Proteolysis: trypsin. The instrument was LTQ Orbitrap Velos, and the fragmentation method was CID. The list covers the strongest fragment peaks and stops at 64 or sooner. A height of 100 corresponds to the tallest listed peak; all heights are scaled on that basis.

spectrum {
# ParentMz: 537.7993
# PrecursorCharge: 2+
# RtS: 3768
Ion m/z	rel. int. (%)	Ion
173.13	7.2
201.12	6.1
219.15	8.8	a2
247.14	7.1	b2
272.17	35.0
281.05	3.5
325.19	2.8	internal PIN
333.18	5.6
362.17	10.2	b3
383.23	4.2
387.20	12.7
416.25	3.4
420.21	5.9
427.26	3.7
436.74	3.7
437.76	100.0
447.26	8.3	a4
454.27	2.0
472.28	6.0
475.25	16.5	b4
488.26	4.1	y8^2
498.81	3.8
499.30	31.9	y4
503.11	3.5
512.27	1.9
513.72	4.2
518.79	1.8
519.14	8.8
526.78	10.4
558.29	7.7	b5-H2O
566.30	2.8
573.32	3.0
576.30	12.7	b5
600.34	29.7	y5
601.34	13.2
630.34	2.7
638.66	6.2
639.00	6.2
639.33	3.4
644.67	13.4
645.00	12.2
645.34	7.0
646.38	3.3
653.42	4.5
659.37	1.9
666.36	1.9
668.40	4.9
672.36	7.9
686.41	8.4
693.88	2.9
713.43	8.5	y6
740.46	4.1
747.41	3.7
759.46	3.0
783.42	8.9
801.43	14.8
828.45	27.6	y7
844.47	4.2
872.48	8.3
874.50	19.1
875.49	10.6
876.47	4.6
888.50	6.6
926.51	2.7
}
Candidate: VFDITPINR
Certainty: confident, 99%
Not ruled out: n/a
Modified residues: none; Calculated monoisotopic mass: 1073.5869 Da; Error: -2.7 ppm; Bond coverage: 5 of 8; Neutral mass: 1073.584 Da; Residues the ladder does not order: P6-R9